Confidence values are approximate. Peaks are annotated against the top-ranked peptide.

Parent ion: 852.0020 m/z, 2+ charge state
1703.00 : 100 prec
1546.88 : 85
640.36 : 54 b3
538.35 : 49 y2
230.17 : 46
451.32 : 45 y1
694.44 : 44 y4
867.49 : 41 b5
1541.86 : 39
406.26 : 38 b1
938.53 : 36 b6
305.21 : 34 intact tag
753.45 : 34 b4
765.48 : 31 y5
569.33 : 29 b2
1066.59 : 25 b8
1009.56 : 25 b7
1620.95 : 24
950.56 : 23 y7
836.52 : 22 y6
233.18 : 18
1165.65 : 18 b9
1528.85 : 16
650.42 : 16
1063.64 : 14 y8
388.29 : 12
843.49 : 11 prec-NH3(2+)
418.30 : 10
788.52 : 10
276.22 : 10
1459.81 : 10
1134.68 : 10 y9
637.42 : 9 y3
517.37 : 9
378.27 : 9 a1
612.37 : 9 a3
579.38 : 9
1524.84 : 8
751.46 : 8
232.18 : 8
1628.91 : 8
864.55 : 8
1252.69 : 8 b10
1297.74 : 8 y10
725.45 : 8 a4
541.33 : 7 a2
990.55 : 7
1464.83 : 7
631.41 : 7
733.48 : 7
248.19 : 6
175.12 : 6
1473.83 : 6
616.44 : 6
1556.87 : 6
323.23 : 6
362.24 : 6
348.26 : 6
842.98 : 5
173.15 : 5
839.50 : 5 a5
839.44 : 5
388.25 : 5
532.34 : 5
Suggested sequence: (tmtpro)-TYALNAAGVSK(tmtpro)
Confidence in the match: near certain
Modifications: a TMTpro tag on the N-terminus and a TMTpro tag on K11; Chemical formula: C64[13C]14H129N15[15N]4O22; Calculated mass: 1701.9911 Da; Intensity explained: 62%; Cleavages seen: 10 of 10; Protein: Titin (TTN, A0A9F5I8Y1); Neutral mass: 1701.989 Da; Residues whose order the peaks leave open: none

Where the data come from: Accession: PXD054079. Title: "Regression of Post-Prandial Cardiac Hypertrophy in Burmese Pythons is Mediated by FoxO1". The sample was obtained from Python bivittatus. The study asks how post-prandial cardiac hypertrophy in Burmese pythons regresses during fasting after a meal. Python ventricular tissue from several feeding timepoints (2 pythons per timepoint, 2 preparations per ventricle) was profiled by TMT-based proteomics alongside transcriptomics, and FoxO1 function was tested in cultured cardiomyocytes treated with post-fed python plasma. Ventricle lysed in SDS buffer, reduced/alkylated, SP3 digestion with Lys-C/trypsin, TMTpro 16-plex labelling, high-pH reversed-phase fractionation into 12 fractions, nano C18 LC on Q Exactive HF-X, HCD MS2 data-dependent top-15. Experimental condition: material: heart ventricle tissue; mixed: pooled feeding timepoints (TMT multiplex). Digested with trypsin. The instrument used was Q Exactive HF-X. Where isotope peaks gave a fragment's charge, it was converted to its singly charged m/z.